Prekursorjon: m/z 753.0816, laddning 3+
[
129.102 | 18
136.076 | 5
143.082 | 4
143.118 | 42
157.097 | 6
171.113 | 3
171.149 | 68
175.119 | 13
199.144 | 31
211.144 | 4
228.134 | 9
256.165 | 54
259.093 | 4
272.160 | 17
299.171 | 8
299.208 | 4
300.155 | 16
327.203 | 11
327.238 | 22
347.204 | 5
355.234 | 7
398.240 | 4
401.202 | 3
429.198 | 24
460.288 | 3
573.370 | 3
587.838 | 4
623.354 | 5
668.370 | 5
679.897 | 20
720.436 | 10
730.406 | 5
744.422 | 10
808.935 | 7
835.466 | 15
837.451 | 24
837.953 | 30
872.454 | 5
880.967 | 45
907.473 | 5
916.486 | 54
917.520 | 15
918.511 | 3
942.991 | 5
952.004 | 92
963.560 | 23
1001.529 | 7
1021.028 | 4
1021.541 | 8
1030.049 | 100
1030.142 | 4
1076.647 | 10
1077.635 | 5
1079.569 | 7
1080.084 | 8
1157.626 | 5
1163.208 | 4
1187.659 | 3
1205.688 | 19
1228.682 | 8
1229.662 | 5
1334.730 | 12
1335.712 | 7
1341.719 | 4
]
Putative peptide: VVGVAASGEEIATRPFQLVTGR (confidence 99%)
Mods: none | Chemical formula: C99H165N29O31 | Monoisotopic mass: 2256.2226 Da | Precursor error: +0.2 ppm | Share of listed intensity explained: 78% | Precursor neutral mass: 2256.223 Da | Residues whose order the peaks leave open: T13-R14, P15-G21
What each peak is:
- 129.102: int. VG-CO
- 143.082: int. AA
- 143.118: int. VA-CO
- 157.097: int. VG
- 171.113: int. VA
- 171.149: a2
- 175.119: y1
- 199.144: b2
- 228.134: int. GVA
- 256.165: b3
- 259.093: int. EE
- 299.171: int. GVAA
- 327.203: int. VGVA
- 327.238: a4
- 355.234: b4
- 429.198: int. GEEI
- 587.838: y10^2+
- 623.354: y11^2+
- 679.897: y12^2+
- 744.422: y13^2+
- 808.935: y14^2+
- 837.451: y15^2+
- 837.953: y15^2+ M+1
- 872.454: y16-NH3^2+
- 880.967: y16^2+
- 907.473: y17-H2O^2+
- 916.486: y17^2+
- 917.520: y8
- 942.991: y18-H2O^2+
- 952.004: y18^2+
- 1001.529: y19^2+
- 1021.541: y20-NH3^2+
- 1030.049: y20^2+
- 1228.682: y11-NH3

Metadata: Sample from Homo sapiens. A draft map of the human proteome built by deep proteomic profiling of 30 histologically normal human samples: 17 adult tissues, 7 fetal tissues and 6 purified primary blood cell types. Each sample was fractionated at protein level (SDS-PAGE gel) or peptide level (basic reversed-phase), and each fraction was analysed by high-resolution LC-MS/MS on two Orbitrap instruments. Fragmentation type: HCD.